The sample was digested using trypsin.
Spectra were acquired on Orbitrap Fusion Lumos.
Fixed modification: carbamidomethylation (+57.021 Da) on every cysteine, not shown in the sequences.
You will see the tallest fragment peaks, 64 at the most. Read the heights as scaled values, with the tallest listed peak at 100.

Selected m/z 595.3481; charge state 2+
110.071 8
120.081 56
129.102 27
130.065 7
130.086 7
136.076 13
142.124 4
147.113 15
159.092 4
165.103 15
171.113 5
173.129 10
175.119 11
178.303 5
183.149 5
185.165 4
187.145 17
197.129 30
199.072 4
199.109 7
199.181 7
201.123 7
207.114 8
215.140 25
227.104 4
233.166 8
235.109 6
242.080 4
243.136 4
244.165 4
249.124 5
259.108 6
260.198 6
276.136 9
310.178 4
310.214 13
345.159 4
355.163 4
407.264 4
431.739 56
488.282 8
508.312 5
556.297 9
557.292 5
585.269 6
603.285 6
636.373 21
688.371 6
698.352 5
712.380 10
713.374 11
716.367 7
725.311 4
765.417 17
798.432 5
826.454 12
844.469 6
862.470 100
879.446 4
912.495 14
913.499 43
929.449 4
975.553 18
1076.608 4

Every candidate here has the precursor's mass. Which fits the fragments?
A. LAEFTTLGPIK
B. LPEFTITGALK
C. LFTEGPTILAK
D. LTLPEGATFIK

Choose D, LTLPEGATFIK.

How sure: 0.99
Explained peaks: immonium F at 120.081 | y_1-H2O at 129.102 | y_1-NH3 at 130.086 | y_1 at 147.113 | a_2 at 187.145 | b_2-H2O at 197.129 | internal PE-CO at 199.109 | b_2 at 215.140 | internal PE at 227.104 | internal TF at 249.124 | y_2 at 260.198 | y_6-NH3++ at 310.178 | b_3-H2O at 310.214 | internal PEGA at 355.163 | y_3 at 407.264 | y_8++ at 431.739 | y_9++ at 488.282 | y_4 at 508.312 | y_6 at 636.373 | y_7 at 765.417 | y_8-H2O at 844.469 | y_8 at 862.470 | b_9-H2O at 912.495 | y_9 at 975.553 | y_10 at 1076.608